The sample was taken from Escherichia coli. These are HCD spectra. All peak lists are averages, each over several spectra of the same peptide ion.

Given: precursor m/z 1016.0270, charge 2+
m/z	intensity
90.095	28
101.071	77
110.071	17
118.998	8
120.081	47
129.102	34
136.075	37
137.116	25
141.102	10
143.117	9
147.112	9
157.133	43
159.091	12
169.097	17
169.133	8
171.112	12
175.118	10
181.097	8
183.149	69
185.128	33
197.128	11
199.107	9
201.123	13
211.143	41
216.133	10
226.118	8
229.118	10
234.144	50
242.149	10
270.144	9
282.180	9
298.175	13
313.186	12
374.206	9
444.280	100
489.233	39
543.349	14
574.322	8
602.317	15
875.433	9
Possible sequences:
1. ALQPIYDLLENCDVPISK (confidence 90%)
Formula: C91H147N21O29S; Explained intensity: 55%; Protein: Isoaspartyl dipeptidase (iadA, P39377); Location: 208-225; Order not shown by the fragments: A1-L2, P4-E10, N11-D13, P15-I16
Identified fragments: imm(Q) (101.07), y1-H2O (129.10), imm(Y) (136.08), y1 (147.11), a2 (157.13), b2 (185.13), y2-H2O (216.13), y2 (234.14), internal-PIS (298.18), b3 (313.19), internal-PIY (374.21), y4 (444.28), internal-PIYD (489.23), y5 (543.35), internal-PIYDL (602.32), y8 (875.43)